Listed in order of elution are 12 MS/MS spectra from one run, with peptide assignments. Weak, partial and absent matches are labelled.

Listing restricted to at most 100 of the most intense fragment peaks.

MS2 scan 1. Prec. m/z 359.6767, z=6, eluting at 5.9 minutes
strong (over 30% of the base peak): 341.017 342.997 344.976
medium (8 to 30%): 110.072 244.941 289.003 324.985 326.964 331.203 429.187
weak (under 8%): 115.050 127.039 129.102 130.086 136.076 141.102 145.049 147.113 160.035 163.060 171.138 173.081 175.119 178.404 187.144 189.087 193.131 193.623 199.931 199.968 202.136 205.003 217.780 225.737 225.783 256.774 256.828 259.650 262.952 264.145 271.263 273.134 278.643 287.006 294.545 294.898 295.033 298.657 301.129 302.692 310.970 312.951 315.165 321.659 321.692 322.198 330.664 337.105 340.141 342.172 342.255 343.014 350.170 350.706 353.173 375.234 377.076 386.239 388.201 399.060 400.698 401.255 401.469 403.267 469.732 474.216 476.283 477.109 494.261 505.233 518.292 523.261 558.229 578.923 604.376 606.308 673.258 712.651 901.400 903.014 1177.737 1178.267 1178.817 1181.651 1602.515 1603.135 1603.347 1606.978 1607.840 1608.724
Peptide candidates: not identified
Seems to contain ions of: HYGAEDQKK (3+, m/z 359.18): y1 147.113, b2 301.129, y3 403.267, b4 429.187, y4 518.292, b5 558.229, b6 673.258

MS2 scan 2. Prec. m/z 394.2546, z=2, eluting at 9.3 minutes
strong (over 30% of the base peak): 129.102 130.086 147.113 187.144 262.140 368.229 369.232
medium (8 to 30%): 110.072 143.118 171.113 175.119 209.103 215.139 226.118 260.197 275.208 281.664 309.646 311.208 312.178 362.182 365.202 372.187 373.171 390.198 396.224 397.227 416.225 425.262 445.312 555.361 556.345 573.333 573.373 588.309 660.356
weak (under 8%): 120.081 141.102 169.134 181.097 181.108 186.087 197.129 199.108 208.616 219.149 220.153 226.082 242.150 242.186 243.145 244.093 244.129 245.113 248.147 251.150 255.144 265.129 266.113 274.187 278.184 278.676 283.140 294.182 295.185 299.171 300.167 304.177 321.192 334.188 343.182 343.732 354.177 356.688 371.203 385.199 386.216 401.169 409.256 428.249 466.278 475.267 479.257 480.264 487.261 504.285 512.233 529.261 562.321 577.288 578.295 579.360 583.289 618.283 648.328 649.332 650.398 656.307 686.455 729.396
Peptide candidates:
  TLQGIKK	fairly high, 85%
Fragment annotation:
m/z 129.102: y1-H2O
m/z 130.086: y1-NH3
m/z 147.113: y1
m/z 187.144: a2
m/z 197.129: b2-H2O
m/z 215.139: b2
m/z 275.208: y2
m/z 278.676: y5-NH3^2
m/z 299.171: int LQG
m/z 343.732: y6^2
m/z 445.312: y4
m/z 556.345: y5-NH3
m/z 573.373: y5
m/z 686.455: y6

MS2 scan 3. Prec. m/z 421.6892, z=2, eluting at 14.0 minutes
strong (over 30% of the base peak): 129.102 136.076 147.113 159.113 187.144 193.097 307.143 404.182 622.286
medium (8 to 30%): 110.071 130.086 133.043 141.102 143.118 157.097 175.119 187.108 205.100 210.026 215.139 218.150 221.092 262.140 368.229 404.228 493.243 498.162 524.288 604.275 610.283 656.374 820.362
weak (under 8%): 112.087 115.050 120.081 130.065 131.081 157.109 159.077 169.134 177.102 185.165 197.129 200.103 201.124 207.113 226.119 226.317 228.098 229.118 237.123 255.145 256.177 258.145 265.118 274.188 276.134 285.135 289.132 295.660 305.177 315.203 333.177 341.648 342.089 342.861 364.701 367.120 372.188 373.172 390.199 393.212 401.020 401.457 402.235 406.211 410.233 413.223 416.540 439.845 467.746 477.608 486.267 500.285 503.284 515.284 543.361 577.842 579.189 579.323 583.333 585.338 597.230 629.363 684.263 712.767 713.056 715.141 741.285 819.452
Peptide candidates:
  GYESVC[Carbamidomethyl]K	fairly high, 90%
Fragment annotation:
m/z 129.102: y1-H2O
m/z 130.086: y1-NH3
m/z 133.043: imm C(cam)
m/z 136.076: imm Y
m/z 147.113: y1
m/z 193.097: a2
m/z 221.092: b2
m/z 289.132: y2-H2O
m/z 307.143: y2
m/z 406.211: y3
m/z 493.243: y4
m/z 604.275: y5-H2O
m/z 622.286: y5
Likely also present: SVAVGNPAK (2+, m/z 421.74): b2 187.108, y2 218.150, b3 258.145, y3 315.203, y5 486.267, y6 585.338, y7 656.374

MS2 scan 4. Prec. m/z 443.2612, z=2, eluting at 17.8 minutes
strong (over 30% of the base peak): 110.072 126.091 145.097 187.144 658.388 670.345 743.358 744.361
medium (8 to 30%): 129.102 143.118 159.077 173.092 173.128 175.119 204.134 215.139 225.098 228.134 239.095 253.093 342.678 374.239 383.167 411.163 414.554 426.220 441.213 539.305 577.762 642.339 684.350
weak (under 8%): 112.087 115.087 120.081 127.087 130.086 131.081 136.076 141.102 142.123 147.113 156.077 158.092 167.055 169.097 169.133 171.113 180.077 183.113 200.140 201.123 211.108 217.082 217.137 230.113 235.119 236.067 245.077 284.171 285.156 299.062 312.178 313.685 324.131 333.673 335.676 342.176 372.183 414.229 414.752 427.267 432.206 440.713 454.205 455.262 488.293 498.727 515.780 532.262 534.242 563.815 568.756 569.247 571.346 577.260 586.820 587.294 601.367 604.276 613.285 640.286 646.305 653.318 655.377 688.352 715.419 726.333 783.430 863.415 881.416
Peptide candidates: none found

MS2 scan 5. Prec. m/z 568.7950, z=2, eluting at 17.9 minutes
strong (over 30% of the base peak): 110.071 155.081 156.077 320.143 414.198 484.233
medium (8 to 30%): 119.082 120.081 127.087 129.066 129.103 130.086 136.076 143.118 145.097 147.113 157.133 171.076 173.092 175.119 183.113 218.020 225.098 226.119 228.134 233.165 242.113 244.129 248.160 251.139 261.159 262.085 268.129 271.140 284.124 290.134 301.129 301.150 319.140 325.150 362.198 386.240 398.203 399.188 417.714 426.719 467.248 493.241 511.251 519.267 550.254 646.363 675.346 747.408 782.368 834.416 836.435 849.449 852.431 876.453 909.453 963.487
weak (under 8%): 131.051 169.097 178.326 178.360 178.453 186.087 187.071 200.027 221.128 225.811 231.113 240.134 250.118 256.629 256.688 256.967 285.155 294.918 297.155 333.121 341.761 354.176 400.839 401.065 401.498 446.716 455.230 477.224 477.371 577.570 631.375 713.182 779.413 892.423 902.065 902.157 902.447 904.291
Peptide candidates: unassigned

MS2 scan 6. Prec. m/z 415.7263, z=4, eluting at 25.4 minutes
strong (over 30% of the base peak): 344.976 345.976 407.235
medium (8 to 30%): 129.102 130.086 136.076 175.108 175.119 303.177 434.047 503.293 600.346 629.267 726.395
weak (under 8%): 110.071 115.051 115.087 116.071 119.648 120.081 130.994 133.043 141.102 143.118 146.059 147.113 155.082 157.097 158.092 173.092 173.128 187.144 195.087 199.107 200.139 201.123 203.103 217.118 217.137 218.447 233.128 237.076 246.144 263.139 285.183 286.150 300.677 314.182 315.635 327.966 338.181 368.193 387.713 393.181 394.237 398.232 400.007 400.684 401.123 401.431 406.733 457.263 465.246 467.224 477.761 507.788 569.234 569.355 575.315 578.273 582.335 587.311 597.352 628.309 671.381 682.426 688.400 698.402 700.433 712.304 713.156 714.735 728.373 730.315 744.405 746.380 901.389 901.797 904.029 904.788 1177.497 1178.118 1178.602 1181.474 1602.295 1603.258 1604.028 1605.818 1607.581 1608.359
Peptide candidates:
  EGAKPYTK[GG]APSIQR	high, 99%
Fragment annotation:
m/z 136.076: imm Y
m/z 158.092: y1-NH3
m/z 175.119: y1
m/z 233.128: b5-H2O^2
m/z 286.150: y2-NH3
m/z 300.677: y5^2
m/z 303.177: y2
m/z 368.193: b4-H2O
m/z 457.263: y7^2
m/z 465.246: b5-H2O
m/z 503.293: y4
m/z 507.788: y8^2
m/z 582.335: y5-H2O
m/z 600.346: y5
m/z 628.309: b6-H2O
m/z 671.381: y6

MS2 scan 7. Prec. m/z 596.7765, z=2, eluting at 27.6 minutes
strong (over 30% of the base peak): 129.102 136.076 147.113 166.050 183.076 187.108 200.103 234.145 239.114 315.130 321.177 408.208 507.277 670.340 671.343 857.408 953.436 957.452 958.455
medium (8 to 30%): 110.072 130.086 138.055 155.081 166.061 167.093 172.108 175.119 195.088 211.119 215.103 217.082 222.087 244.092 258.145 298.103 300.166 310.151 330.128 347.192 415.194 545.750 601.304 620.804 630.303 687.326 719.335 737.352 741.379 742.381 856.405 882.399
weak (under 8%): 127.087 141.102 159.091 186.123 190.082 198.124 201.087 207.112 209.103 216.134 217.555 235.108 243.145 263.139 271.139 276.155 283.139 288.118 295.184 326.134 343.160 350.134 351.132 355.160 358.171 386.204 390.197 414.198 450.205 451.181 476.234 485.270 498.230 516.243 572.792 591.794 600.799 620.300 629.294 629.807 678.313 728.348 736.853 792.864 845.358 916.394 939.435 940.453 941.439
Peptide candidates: not identified

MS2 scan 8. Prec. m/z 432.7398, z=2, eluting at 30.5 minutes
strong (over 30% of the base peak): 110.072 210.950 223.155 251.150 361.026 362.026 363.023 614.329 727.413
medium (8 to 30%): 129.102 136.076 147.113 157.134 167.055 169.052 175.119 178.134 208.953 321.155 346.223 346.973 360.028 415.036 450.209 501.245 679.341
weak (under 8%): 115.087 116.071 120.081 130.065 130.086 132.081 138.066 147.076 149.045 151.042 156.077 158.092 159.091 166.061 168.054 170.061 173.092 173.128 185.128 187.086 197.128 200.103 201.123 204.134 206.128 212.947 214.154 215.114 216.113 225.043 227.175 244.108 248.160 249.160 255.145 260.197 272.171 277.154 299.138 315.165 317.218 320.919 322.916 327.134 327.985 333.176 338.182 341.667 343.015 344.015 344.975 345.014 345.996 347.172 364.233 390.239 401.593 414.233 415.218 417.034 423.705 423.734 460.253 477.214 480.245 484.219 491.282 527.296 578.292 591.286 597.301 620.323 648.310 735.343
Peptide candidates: no confident match

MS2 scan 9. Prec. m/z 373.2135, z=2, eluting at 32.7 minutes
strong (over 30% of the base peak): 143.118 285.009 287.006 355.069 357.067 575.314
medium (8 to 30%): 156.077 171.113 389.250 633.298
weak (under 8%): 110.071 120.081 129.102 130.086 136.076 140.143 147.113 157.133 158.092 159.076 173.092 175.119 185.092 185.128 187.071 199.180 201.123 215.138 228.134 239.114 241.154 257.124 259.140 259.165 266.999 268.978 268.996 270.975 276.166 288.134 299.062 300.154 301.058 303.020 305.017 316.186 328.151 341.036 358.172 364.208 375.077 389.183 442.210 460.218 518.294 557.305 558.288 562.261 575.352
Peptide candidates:
  GLGELTR	low, 40%
  GIGELTR	low, 40%
I/L variants: identical fragment masses.
Fragment annotation, taking the likeliest candidate:
m/z 143.118: a2
m/z 158.092: y1-NH3
m/z 171.113: b2
m/z 175.119: y1
m/z 228.134: b3
m/z 259.140: y2-NH3
m/z 276.166: y2
m/z 300.154: int LGE
m/z 364.208: p-H2O^2
m/z 389.250: y3
m/z 518.294: y4
m/z 557.305: y5-H2O
m/z 558.288: y5-NH3
m/z 575.314: y5

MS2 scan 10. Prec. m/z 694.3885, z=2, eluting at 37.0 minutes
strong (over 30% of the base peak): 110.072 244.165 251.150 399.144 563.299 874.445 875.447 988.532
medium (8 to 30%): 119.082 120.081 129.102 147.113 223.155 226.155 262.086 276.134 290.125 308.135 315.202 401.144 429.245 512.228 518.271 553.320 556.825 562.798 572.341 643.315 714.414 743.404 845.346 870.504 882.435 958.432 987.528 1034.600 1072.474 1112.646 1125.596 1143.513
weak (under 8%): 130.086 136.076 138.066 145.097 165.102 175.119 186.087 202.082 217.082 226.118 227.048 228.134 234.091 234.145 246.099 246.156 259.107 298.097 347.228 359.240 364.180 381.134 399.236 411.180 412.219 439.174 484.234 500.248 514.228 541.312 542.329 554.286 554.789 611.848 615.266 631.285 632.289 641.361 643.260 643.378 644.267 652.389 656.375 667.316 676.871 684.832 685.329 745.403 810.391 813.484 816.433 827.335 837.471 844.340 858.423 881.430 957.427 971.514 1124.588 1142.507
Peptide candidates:
  AGFWLVK[GG]DLPK	low, 40%
Fragment annotation:
m/z 120.081: imm F
m/z 129.102: y1-H2O
m/z 130.086: y1-NH3
m/z 147.113: y1
m/z 226.155: y2-H2O
m/z 244.165: y2
m/z 276.134: b3
m/z 556.825: y8^2
m/z 714.414: y5
m/z 813.484: y6
m/z 1112.646: y8

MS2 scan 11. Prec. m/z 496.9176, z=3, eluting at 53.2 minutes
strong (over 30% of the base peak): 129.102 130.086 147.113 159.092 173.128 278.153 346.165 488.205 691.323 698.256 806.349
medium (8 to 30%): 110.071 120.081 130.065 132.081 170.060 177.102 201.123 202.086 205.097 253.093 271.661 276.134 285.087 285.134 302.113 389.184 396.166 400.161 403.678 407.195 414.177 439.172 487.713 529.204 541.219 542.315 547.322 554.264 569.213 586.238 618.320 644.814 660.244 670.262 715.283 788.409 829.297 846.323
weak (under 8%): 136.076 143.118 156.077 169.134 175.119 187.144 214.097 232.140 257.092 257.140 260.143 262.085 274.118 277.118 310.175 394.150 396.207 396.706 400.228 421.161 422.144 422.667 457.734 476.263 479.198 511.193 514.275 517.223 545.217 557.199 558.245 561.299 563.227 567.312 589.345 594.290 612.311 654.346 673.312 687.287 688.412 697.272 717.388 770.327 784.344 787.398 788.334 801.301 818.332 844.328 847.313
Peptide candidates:
  TVTC[Carbamidomethyl]LAWDGPGRR	low, 60%
Fragment annotation:
m/z 159.092: imm W
m/z 173.128: a2
m/z 175.119: y1
m/z 201.123: b2
m/z 271.661: y5^2
m/z 457.734: y8^2
m/z 514.275: y9^2
m/z 542.315: y5
m/z 594.290: y10^2
m/z 644.814: y11^2

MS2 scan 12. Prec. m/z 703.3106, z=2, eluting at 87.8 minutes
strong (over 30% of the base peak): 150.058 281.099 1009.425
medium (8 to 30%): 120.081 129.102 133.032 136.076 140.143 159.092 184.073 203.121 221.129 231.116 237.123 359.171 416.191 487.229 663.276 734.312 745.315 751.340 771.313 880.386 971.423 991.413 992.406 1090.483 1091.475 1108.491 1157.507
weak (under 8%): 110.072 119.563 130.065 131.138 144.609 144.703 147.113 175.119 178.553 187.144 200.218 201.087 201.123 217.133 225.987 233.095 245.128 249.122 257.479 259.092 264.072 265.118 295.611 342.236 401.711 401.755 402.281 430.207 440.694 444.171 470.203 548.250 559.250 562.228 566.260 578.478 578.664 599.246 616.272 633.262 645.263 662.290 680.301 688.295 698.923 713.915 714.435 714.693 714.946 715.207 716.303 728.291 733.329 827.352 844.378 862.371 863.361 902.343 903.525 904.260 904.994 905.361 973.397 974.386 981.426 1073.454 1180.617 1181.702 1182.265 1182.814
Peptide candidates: unidentified

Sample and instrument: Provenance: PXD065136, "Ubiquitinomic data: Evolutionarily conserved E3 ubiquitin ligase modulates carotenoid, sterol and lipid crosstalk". Species of origin: Phaffia rhodozyma. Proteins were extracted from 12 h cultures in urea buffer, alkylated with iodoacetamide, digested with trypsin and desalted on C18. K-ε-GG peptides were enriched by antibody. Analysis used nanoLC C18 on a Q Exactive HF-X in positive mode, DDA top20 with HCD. Experimental condition: strain: CBS 6938; material: cells; time: 12 h culture; extract: K-ε-GG ubiquitin remnant peptide enrichment. Cleaved with trypsin. Fragmentation by HCD; spectra measured on Q Exactive HF-X.